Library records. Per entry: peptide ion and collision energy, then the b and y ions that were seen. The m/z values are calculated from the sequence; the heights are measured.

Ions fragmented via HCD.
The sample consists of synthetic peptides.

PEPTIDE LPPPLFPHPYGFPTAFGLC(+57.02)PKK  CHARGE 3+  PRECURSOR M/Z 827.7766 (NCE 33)
147.11 = 18 (y1)
211.14 = 61 (b2)
275.21 = 7 (y2)
308.20 = 16 (b3)
372.26 = 53 (y3)
532.29 = 17 (y4)
559.80 = 15 (y10++)
702.40 = 27 (y6)
791.91 = 20 (y14++)
849.47 = 23 (y7)
860.44 = 6 (y15++)
908.96 = 14 (y16++)
920.50 = 18 (y8)
982.50 = 8 (y17++)
1021.55 = 15 (y9)
1087.57 = 33 (y19++)
1118.60 = 69 (y10)
1136.09 = 100 (y20++)
1184.62 = 5 (y21++)
1265.67 = 5 (y11)
1322.69 = 22 (y12)
1485.76 = 8 (y13)
1582.81 = 36 (y14)
1719.87 = 5 (y15)
1816.92 = 10 (y16)

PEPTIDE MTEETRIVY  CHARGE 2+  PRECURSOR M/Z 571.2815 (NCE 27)
182.08 = 62 (y1)
233.10 = 73 (b2)
281.15 = 23 (y2)
362.14 = 6 (b3)
374.67 = 36 (b6++)
394.23 = 1 (y3)
431.21 = 31 (b7++)
455.24 = 1 (y7++)
480.74 = 8 (b8++)
491.18 = 4 (b4)
505.76 = 6 (y8++)
550.33 = 9 (y4)
592.23 = 1 (b5)
651.38 = 34 (y5)
748.33 = 18 (b6)
780.43 = 43 (y6)
861.41 = 33 (b7)
909.47 = 100 (y7)
960.48 = 23 (b8)
1010.52 = 59 (y8)

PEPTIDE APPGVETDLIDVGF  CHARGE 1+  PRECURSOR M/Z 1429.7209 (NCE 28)
169.10 = 9 (b2)
266.15 = 3 (b3)
322.18 = 1 (y3)
323.17 = 3 (b4)
422.24 = 19 (b5)
550.29 = 1 (y5)
551.28 = 23 (b6)
652.33 = 18 (b7)
663.37 = 1 (y6)
767.36 = 35 (b8)
879.45 = 2 (y8)
880.44 = 82 (b9)
993.53 = 100 (b10)
1008.49 = 2 (y9)
1108.55 = 72 (b11)
1207.62 = 89 (b12)
1261.63 = 19 (y12)
1264.64 = 14 (b13)
1358.68 = 25 (y13)

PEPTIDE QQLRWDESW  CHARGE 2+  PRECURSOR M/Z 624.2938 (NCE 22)
205.10 = 100 (y1)
257.12 = 13 (b2)
292.13 = 92 (y2)
370.21 = 4 (b3)
421.17 = 9 (y3)
478.73 = 8 (b7++)
522.25 = 36 (b8++)
526.31 = 9 (b4)
536.20 = 4 (y4)
560.26 = 2 (y8++)
712.39 = 6 (b5)
722.28 = 11 (y5)
827.42 = 13 (b6)
878.38 = 20 (y6)
956.46 = 44 (b7)
991.46 = 35 (y7)
1043.49 = 53 (b8)
1119.52 = 4 (y8)

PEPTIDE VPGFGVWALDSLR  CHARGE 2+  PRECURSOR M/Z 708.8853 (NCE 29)
175.12 = 3 (y1)
197.13 = 6 (b2)
254.15 = 4 (b3)
288.20 = 1 (y2)
375.24 = 9 (y3)
401.22 = 5 (b4)
430.73 = 1 (y7++)
458.24 = 13 (b5)
480.27 = 1 (y8++)
490.26 = 4 (y4)
557.31 = 7 (b6)
582.31 = 1 (y10++)
603.35 = 6 (y5)
610.82 = 1 (y11++)
659.35 = 100 (y12++)
674.38 = 13 (y6)
743.39 = 2 (b7)
814.42 = 1 (b8)
860.46 = 27 (y7)
927.51 = 1 (b9)
959.53 = 4 (y8)
1016.55 = 16 (y9)
1042.54 = 2 (b10)
1129.57 = 1 (b11)
1163.62 = 3 (y10)
1220.64 = 13 (y11)
1242.65 = 1 (b12)
1317.69 = 2 (y12)

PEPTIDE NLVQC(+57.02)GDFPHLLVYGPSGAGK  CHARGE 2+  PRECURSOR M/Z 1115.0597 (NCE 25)
204.13 = 15 (y2)
228.13 = 67 (b2)
275.17 = 9 (y3)
327.20 = 68 (b3)
332.19 = 14 (y4)
455.26 = 19 (b4)
516.28 = 37 (y6)
573.30 = 90 (y7)
615.29 = 14 (b5)
736.36 = 100 (y8)
787.34 = 36 (b7)
835.43 = 52 (y9)
887.93 = 19 (y17++)
934.41 = 24 (b8)
948.51 = 45 (y10)
951.96 = 51 (y18++)
1001.50 = 54 (y19++)
1013.50 = 6 (b19++)
1042.01 = 6 (b20++)
1058.04 = 9 (y20++)
1061.60 = 26 (y11)
1168.52 = 14 (b10)
1198.66 = 11 (y12)
1281.60 = 26 (b11)
1295.71 = 82 (y13)
1394.69 = 35 (b12)
1442.78 = 38 (y14)
1493.76 = 40 (b13)
1557.81 = 7 (y15)
1614.83 = 21 (y16)
1656.82 = 23 (b14)
1713.84 = 10 (b15)
1774.86 = 16 (y17)

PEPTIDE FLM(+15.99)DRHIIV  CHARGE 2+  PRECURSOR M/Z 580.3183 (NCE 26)
118.09 = 4 (y1)
231.17 = 26 (y2)
261.16 = 7 (b2)
344.25 = 1 (y3)
408.20 = 1 (b3)
408.69 = 37 (b6++)
450.24 = 7 (y7++)
465.24 = 100 (b7++)
506.78 = 7 (y8++)
521.78 = 86 (b8++)
523.22 = 3 (b4)
637.41 = 5 (y5)
679.32 = 3 (b5)
816.38 = 56 (b6)
899.48 = 17 (y7)
929.47 = 44 (b7)
1012.56 = 2 (y8)
1042.55 = 1 (b8)

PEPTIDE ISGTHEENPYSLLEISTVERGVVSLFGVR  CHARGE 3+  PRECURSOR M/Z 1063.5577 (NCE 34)
175.12 = 37 (y1)
201.12 = 11 (b2)
331.21 = 5 (y3)
359.19 = 6 (b4)
496.25 = 39 (b5)
545.33 = 16 (y10++)
608.27 = 6 (b11++)
625.29 = 48 (b6)
664.81 = 3 (b12++)
678.39 = 6 (y6)
709.91 = 6 (y13++)
753.43 = 12 (y14++)
754.34 = 36 (b7)
777.46 = 5 (y7)
809.97 = 36 (y15++)
868.38 = 49 (b8)
874.49 = 9 (y16++)
876.53 = 3 (y8)
931.03 = 16 (y17++)
933.55 = 12 (y9)
987.57 = 14 (y18++)
1031.09 = 20 (y19++)
1089.65 = 5 (y10)
1128.50 = 5 (b10)
1161.15 = 100 (y21++)
1218.17 = 41 (y22++)
1282.69 = 36 (y23++)
1299.66 = 4 (b24++)
1328.61 = 5 (b12)
1347.21 = 35 (y24++)
1415.74 = 7 (y25++)

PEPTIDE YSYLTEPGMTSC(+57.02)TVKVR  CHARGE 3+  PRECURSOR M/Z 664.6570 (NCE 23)
175.12 = 1 (y1)
251.10 = 22 (b2)
414.17 = 16 (b3)
475.76 = 2 (y8++)
527.25 = 9 (b4)
541.28 = 1 (y9++)
569.79 = 2 (y10++)
618.32 = 90 (y11++)
628.30 = 3 (b5)
682.84 = 24 (y12++)
733.36 = 100 (y13++)
757.34 = 3 (b6)
789.90 = 50 (y14++)
849.46 = 1 (y7)
871.43 = 61 (y15++)
914.95 = 21 (y16++)
950.51 = 1 (y8)
1081.55 = 1 (y9)
1235.62 = 3 (y11)

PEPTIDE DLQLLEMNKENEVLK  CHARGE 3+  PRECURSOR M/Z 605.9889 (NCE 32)
147.11 = 36 (y1)
229.12 = 61 (b2)
260.20 = 39 (y2)
357.18 = 38 (b3)
359.27 = 10 (y3)
430.25 = 5 (y7++)
470.26 = 9 (b4)
487.27 = 12 (y8++)
488.31 = 5 (y4)
552.79 = 31 (y9++)
602.35 = 12 (y5)
607.81 = 1 (b10++)
617.31 = 51 (y10++)
664.83 = 4 (b11++)
673.85 = 90 (y11++)
730.39 = 100 (y12++)
731.39 = 47 (y6)
794.42 = 55 (y13++)
850.97 = 1 (y14++)
859.49 = 13 (y7)
973.53 = 19 (y8)
1104.57 = 19 (y9)
1214.61 = 1 (b10)
1233.61 = 16 (y10)
1328.65 = 2 (b11)
1346.70 = 8 (y11)

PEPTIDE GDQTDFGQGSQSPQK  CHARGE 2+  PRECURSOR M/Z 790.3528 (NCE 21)
147.11 = 12 (y1)
173.06 = 5 (b2)
301.11 = 26 (b3)
372.22 = 69 (y3)
402.16 = 31 (b4)
459.26 = 47 (y4)
517.19 = 34 (b5)
587.31 = 12 (y5)
640.30 = 11 (y12++)
664.26 = 44 (b6)
674.35 = 13 (y6)
704.33 = 25 (y13++)
721.28 = 15 (b7)
731.37 = 67 (y7)
761.84 = 7 (y14++)
849.34 = 30 (b8)
859.43 = 18 (y8)
906.36 = 8 (b9)
916.45 = 100 (y9)
1063.52 = 58 (y10)
1121.45 = 19 (b11)
1178.54 = 43 (y11)
1208.48 = 22 (b12)
1279.59 = 21 (y12)
1433.59 = 7 (b14)

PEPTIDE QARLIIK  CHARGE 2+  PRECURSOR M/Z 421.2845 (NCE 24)
147.11 = 70 (y1)
200.10 = 1 (b2)
260.20 = 27 (y2)
291.69 = 13 (b5++)
348.23 = 6 (b6++)
373.28 = 2 (y3)
469.29 = 7 (b4)
486.36 = 1 (y4)
582.37 = 78 (b5)
642.47 = 3 (y5)
695.46 = 100 (b6)